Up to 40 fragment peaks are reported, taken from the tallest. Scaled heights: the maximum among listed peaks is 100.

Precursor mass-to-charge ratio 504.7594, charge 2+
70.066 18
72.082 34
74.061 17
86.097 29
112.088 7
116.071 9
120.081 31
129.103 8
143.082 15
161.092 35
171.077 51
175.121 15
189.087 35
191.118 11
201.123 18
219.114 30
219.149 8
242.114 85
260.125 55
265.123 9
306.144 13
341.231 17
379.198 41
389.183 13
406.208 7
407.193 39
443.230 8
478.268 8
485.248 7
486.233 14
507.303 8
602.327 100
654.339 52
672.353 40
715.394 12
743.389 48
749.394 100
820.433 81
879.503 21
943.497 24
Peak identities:
175.121 → y1
406.208 → y4
602.327 → y6
749.394 → y7
820.433 → y8
189.087 → b2
260.125 → b3
407.193 → b4
485.248 → y5-18
486.233 → y5-17
171.077 → b2-18
242.114 → b3-18
389.183 → b4-18
74.061 → a1
161.092 → a2
379.198 → a4
191.118 → internal AF-28
219.114 → internal AF
306.144 → internal SAF
70.066 → imm P
72.082 → imm V
112.088 → imm R-17
120.081 → imm F
Candidate peptides:
  TSAFVPSSGR	99%
Chemical formula: C43H69N13O15
Share of listed intensity explained: 71%
Bonds covered: 5 of 9
Source protein: Probable E3 ubiquitin-protein ligase HERC4 (HERC4, Q5GLZ8)
Protein positions: 306-315
Organism: Homo sapiens
Measured neutral mass: 1007.504 Da
Stretches of unproven order: T1-S2, V5-P6, S7-G9

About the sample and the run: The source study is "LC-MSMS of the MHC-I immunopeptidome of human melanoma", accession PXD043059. This sample is of Homo sapiens origin. Sample conditions: extract: MHC class I immunoprecipitated peptides. No protease step here; the peptides were measured undigested. Spectra were acquired on orbitrap.